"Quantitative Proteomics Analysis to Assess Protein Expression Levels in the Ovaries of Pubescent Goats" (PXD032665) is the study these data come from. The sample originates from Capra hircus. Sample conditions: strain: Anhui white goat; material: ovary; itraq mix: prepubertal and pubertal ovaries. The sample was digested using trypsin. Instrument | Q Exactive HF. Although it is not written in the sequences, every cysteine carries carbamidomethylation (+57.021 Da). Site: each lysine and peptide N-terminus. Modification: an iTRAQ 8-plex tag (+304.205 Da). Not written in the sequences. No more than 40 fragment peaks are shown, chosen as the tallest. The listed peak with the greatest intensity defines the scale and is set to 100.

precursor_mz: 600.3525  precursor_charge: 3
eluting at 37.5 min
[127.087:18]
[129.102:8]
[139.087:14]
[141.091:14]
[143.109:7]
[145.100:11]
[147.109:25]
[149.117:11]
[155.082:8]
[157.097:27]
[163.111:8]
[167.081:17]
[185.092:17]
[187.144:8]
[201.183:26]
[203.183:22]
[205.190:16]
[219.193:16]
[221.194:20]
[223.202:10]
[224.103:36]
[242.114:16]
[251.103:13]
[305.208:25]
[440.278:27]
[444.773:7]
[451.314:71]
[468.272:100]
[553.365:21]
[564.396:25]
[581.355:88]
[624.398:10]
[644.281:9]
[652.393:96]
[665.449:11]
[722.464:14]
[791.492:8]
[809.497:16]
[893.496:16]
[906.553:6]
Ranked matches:
* YLAPSGPSGTLK 0.99
Modifications: only the fixed ones | Monoisotopic mass: 1798.0450 Da | Precursor error: -5.2 ppm | Explained intensity: 74% | Cleavages seen: 9 of 11 | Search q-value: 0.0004 | Order not fixed by the main ion series: P4-G6
Peak assignments: internal GP-CO 127.087; internal GP 155.082; internal PS-CO 157.097; internal PS-H2O 167.081; internal PS 185.092; internal PSG-H2O 224.103; internal PSG 242.114; cleaved tag 305.208; a1 440.278; y6-H2O^2 444.773; y1 451.314; b1 468.272; a2 553.365; y2 564.396; b2 581.355; a3 624.398; b3 652.393; y3 665.449; y4 722.464; y5-H2O 791.492; y5 809.497; b6 893.496; y6 906.553